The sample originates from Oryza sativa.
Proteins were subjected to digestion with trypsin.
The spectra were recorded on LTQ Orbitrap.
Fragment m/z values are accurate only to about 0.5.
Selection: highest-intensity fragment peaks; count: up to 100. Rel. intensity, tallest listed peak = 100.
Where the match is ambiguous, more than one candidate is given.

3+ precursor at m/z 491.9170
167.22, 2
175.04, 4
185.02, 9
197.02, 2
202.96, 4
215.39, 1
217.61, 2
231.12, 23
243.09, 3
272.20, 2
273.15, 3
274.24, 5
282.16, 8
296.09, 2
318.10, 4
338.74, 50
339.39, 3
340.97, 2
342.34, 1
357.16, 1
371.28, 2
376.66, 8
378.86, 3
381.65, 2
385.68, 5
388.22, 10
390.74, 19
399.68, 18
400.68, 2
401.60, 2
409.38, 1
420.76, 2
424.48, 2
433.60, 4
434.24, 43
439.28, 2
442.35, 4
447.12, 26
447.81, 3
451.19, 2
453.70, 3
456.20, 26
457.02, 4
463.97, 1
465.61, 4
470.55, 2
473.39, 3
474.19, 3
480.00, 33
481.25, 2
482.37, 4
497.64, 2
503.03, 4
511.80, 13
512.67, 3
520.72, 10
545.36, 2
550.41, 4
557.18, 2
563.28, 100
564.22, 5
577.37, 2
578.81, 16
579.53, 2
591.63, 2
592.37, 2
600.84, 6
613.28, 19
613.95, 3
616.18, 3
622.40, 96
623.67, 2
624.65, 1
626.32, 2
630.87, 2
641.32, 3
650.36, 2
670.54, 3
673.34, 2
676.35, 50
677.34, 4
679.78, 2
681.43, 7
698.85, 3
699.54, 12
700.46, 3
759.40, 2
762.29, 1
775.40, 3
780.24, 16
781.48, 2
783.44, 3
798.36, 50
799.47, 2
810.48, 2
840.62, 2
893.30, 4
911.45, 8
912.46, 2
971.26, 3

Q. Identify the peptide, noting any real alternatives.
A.
  DDSGKPVVLEC[Carbamidomethyl]VR (99%)

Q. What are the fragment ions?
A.
mz,ion
563.28,y4
622.40,y11^2+
676.35,y5
338.74,y5^2+
798.36,b8
434.24,y3
456.20,b9^2+
231.12,b2
390.74,b8-18^2+
613.28,y11-18^2+
399.68,b8^2+
578.81,y10^2+
511.80,b10-18^2+
699.54,b7
520.72,b10^2+
388.22,y6^2+
911.45,b9
282.16,y4^2+
600.84,b11^2+
564.22,y4 isotope
274.24,y2
175.04,y1
677.34,y5 isotope
550.41,y9^2+
318.10,b3
700.46,b7 isotope
775.40,y6
650.36,b12^2+
799.47,b8 isotope
912.46,b9 isotope

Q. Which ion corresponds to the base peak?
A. The peak at m/z 563.28 belongs to y4, i.e. the last 4 residues (ECVR), charge 1+.